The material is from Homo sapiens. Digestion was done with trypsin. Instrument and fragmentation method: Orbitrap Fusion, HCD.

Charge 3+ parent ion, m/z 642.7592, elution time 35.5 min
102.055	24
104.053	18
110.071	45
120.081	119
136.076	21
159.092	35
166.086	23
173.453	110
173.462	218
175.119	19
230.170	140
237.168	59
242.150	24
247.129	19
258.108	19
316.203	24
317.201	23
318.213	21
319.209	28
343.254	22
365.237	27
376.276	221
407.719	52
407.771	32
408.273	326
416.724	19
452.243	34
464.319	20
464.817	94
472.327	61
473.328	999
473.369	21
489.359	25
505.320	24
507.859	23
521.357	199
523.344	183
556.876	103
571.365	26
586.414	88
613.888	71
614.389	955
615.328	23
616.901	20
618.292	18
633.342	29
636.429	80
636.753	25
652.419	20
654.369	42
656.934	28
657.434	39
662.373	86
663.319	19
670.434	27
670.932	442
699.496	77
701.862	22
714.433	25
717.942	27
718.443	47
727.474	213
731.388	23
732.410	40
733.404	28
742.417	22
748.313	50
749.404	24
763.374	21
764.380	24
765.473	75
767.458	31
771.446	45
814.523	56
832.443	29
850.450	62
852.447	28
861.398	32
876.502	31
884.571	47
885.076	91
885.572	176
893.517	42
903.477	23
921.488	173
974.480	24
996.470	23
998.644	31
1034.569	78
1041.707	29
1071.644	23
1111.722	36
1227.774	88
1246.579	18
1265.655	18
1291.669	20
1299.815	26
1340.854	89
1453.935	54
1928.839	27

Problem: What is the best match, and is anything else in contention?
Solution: [TMT6plex]-LK[TMT6plex]DILADLIPK[TMT6plex]
Confidence: 0.99

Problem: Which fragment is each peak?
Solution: 473.328 -> y2; 614.389 -> b7(2+); 670.932 -> b8(2+); 408.273 -> b3(2+); 376.276 -> y1; 727.474 -> b9(2+); 521.357 -> b5(2+); 230.170 -> whole tag; 556.876 -> b6(2+); 464.817 -> b4(2+); 1340.854 -> b8; 586.414 -> y3; 1227.774 -> b7; 699.496 -> y4; 613.888 -> y9(2+); 237.168 -> y2(2+); 814.523 -> y5; 1453.935 -> b9; 1111.722 -> y8; 998.644 -> y7; 1041.707 -> b5; 636.753 -> parent-H2O(3+); 343.254 -> b1

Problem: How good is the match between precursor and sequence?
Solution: Since the calculated m/z is 642.7584, the error works out to +1.2 ppm.